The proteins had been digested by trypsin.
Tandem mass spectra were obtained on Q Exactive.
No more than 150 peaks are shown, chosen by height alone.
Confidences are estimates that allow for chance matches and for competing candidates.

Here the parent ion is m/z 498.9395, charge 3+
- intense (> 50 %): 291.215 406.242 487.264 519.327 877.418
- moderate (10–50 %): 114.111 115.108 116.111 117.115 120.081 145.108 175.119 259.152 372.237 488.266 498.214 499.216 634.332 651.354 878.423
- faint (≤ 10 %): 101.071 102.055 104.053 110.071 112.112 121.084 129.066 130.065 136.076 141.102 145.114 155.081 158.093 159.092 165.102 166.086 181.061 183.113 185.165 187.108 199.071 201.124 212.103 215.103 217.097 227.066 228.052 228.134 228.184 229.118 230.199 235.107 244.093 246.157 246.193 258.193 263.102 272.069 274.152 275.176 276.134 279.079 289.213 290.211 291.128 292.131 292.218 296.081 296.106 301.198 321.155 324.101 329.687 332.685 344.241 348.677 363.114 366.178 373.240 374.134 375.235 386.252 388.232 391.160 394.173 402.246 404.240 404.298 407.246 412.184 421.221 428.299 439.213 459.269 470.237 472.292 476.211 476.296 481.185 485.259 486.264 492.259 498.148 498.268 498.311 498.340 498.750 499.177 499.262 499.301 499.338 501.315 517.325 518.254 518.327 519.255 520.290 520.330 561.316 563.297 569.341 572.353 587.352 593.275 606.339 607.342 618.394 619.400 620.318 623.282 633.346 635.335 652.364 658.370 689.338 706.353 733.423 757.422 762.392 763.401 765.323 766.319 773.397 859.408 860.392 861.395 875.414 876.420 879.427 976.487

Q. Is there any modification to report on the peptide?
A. Yes, specifically an iTRAQ 4-plex tag on the N-terminus and an iTRAQ 4-plex tag on K10.

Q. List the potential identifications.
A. (itraq4)-NLDFQDVLDK(itraq4)
How sure: very high, 99%

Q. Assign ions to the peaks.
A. 101.071: immonium Q; 114.111: reporter; 115.108: reporter; 116.111: reporter; 117.115: reporter; 120.081: immonium F; 121.084: immonium F isotope; 145.108: whole tag; 187.108: internal-DV-CO; 201.124: internal-LD-CO; 215.103: internal-DV; 229.118: internal-LD; 235.107: internal-DF-CO; 244.093: internal-QD; 259.152: b1+; 263.102: internal-DF; 276.134: internal-FQ; 291.215: y1+; 292.218: y1+ isotope; 344.241: a2+; 372.237: b2+; 373.240: b2+ isotope; 388.232: y2-H2O+; 391.160: internal-DFQ; 406.242: y2+; 407.246: y2+ isotope; 459.269: a3+; 470.237: b3-NH3+; 487.264: b3+; 488.266: b3+ isotope; 501.315: y3-H2O+; 519.327: y3+; 520.330: y3+ isotope; 606.339: a4+; 607.342: a4+ isotope; 618.394: y4+; 619.400: y4+ isotope; 634.332: b4+; 635.335: b4+ isotope; 733.423: y5+; 762.392: b5+; 763.401: b5+ isotope; 859.408: b6-H2O+; 860.392: b6-NH3+; 861.395: b6-NH3+ isotope; 877.418: b6+; 878.423: b6+ isotope; 879.427: b6+ 2nd isotope; 976.487: b7+

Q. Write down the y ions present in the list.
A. y1, y2, y3, y4 and y5.

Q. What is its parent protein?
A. RNA-splicing ligase RtcB homolog (Rtcb, Q99LF4), residues 442 to 451.